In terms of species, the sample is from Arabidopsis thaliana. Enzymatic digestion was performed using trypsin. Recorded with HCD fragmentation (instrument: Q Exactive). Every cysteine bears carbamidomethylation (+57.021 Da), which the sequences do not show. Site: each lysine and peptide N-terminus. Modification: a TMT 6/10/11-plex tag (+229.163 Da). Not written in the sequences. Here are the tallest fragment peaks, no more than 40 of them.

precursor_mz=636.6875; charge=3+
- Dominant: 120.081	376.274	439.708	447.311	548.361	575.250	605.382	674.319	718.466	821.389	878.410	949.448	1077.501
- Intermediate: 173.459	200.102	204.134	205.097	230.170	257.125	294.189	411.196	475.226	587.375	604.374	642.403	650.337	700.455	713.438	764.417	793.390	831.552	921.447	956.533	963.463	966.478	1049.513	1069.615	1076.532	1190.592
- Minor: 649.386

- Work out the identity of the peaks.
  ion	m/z
y1	376.27
y2	447.31
y3	548.36
y4	605.38
y5	718.47
y6	831.55
b3	575.25
b4	674.32
b5	821.39
b6	878.41
b7	949.45
b8	1077.50
b9	1190.59
y4-H2O	587.38
y4-H2O++	294.19
y5-H2O	700.46
a5	793.39
a7	921.45
a8	1049.51
AQ internal	200.10
FG internal	205.10
GAQ internal	257.13
F immonium	120.08
intact tag	230.17

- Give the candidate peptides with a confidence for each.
  DDDVFGAQIIGTAK
How sure: 99%
Likely also present: DFTGPSELADCLK/3 at m/z 637.67, with y3 649.39, b4 650.34, y4 764.42, b7 963.46